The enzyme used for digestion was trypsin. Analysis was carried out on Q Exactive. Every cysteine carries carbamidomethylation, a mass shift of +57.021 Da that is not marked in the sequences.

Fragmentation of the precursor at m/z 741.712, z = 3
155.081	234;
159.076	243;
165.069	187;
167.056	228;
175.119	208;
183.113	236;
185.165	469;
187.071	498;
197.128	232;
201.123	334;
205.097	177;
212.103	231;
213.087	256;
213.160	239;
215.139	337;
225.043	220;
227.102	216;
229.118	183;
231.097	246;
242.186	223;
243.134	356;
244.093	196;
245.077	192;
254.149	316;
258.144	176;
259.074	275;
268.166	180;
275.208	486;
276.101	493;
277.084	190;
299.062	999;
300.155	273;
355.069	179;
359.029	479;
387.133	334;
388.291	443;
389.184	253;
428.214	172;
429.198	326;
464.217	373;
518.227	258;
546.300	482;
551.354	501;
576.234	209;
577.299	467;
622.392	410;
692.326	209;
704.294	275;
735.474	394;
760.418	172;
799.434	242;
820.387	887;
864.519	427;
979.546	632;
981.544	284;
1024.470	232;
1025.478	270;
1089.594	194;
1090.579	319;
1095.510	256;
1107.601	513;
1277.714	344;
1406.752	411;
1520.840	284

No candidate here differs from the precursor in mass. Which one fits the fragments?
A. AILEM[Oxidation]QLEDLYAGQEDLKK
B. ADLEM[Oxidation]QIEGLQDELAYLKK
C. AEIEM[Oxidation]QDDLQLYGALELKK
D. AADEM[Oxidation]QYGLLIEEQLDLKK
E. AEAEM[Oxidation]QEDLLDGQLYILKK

The answer is B, ADLEM[Oxidation]QIEGLQDELAYLKK.

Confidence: 99%
Peak labels: {"979.546": "y8", "1107.601": "y9", "551.354": "y4", "187.071": "b2", "275.208": "y2", "388.291": "y3", "864.519": "y7", "1406.752": "y12", "622.392": "y5", "735.474": "y6", "1277.714": "y11", "429.198": "b4", "1090.579": "y9-NH3", "704.294": "b6", "300.155": "b3", "518.227": "int LEM[Oxidation]Q", "389.184": "int M[Oxidation]QI", "159.076": "a2", "576.234": "b5", "1089.594": "y9-H2O", "760.418": "y13^2", "428.214": "int QIEG"}